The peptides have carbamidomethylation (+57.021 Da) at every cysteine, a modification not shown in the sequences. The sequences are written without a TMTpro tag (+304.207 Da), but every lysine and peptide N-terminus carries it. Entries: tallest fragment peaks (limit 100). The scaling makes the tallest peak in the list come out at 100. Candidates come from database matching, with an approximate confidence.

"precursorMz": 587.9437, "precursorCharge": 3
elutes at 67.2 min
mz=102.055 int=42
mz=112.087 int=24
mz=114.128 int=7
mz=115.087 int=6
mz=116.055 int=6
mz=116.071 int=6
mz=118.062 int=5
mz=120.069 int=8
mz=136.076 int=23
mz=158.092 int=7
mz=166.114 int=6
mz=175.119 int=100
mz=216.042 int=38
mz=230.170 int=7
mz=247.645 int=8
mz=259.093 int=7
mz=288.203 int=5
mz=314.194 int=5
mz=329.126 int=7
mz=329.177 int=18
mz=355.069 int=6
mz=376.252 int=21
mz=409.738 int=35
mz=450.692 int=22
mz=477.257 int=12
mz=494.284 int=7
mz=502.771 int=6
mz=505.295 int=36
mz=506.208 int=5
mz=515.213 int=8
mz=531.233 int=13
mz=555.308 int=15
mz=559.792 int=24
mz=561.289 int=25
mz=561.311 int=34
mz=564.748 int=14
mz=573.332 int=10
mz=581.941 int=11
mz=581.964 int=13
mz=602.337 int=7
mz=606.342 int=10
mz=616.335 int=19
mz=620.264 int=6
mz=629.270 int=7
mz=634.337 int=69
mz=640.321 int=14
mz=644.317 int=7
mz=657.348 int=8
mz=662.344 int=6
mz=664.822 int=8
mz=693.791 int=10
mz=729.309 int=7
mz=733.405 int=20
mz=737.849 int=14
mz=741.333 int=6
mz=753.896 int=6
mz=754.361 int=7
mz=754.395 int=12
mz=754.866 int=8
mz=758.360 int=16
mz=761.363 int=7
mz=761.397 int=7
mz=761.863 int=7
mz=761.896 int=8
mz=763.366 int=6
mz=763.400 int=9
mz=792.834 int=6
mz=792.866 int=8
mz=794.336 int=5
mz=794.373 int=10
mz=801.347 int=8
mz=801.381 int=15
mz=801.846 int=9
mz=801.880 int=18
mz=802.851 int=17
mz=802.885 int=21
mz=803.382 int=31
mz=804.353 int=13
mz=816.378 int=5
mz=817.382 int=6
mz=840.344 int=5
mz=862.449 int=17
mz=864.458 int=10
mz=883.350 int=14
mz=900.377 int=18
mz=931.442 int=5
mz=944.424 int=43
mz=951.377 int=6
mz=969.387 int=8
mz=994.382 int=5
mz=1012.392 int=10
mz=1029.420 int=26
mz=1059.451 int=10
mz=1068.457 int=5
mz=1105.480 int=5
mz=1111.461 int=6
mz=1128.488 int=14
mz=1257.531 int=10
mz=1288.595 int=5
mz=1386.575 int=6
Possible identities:
* AEEVEY[+79.9663]YYRR, probability 99%
Modified residues: phosphorylation on Y6 | Calculated mass: 1760.8096 Da | Share of listed intensity explained: 50% | Neutral mass: 1760.809 Da
Explained peaks: 175.119 is y1 | 166.114 is y2^2 | 494.284 is y3 | 247.645 is y3^2 | 657.348 is y4 | 329.177 is y4^2 | 900.377 is y5 | 450.692 is y5^2 | 1029.420 is y6 | 515.213 is y6^2 | 1128.488 is y7 | 564.748 is y7^2 | 1257.531 is y8 | 629.270 is y8^2 | 1386.575 is y9 | 693.791 is y9^2 | 376.252 is b1 | 505.295 is b2 | 634.337 is b3 | 733.405 is b4 | 862.449 is b5 | 1105.480 is b6 | 158.092 is y1-NH3 | 314.194 is y2-NH3 | 477.257 is y3-NH3 | 640.321 is y4-NH3 | 883.350 is y5-NH3 | 1012.392 is y6-NH3 | 506.208 is y6-H2O^2 | 1111.461 is y7-NH3 | 620.264 is y8-H2O^2 | 606.342 is a3 | 581.941 is precursor-H2O^3 | 259.093 is int EE | 102.055 is imm. E | 112.087 is imm. R-NH3 | 136.076 is imm. Y | 216.042 is imm. Y(ph)

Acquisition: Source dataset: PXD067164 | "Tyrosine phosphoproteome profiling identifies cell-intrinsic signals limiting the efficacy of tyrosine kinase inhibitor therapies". The origin of the sample is Homo sapiens. The protease used was trypsin. Instrument = Orbitrap Exploris 480; fragmentation = HCD.